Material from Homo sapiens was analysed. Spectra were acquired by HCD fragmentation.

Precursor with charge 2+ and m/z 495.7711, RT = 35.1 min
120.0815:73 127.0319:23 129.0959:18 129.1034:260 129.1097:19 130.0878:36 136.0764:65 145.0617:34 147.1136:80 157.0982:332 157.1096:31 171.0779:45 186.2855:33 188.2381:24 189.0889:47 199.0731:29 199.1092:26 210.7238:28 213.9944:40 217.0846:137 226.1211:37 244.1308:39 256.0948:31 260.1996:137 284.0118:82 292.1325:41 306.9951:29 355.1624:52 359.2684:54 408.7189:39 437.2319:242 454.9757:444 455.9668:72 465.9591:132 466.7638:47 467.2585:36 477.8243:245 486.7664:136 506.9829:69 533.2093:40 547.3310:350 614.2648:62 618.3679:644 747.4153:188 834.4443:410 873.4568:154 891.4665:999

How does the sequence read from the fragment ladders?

The precursor at m/z 495.7711, charge 2+, has a neutral mass of 989.528 Da.

y series, C-terminal residue first, counted from water plus a proton (19.018):
y1 147.1136: +128.0958 = K
y2 260.1996: +113.0860 = L/I
y3 359.2684: +99.0688 = V
y5 547.3310: +188.0626 = a gap that fits G + M, or S + T (order open)
y6 618.3679: +71.0369 = A
y7 747.4153: +129.0474 = E
y8 834.4443: +87.0290 = S
y9 891.4665: +57.0222 = G
Whole peptide (MH+) minus the last y ion: 99.07 = V

b ladder, read from the N-terminal end, beginning with a proton (1.007):
b(n) 157.0982: +156.0909 = a gap that fits R, or G + V (order open)
b(n) 244.1308: +87.0326 = S

Together the steps give VGSEA<188.0626>VLK, with each open stretch written as its mass. L stands for leucine or isoleucine, which have the same mass.

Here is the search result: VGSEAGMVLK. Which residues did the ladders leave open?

- GM: calculated 188.062, observed 188.0626
Calculated mass 989.522 Da; observed 989.528 Da.

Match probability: 0.99
Ion assignments: 129.1034 a2, 130.0878 y1-NH3, 145.0617 int(GS), 147.1136 y1, 157.0982 b2, 189.0889 int(SE-CO), 199.0731 int(SE-H2O), 217.0846 int(SE), 226.1211 b3-H2O, 244.1308 b3, 260.1996 y2, 355.1624 b4-H2O, 359.2684 y3, 408.7189 y8-H2O++, 437.2319 y9-H2O++, 486.7664 p-H2O++, 547.3310 y5, 614.2648 b7-H2O, 618.3679 y6, 747.4153 y7, 834.4443 y8, 873.4568 y9-H2O, 891.4665 y9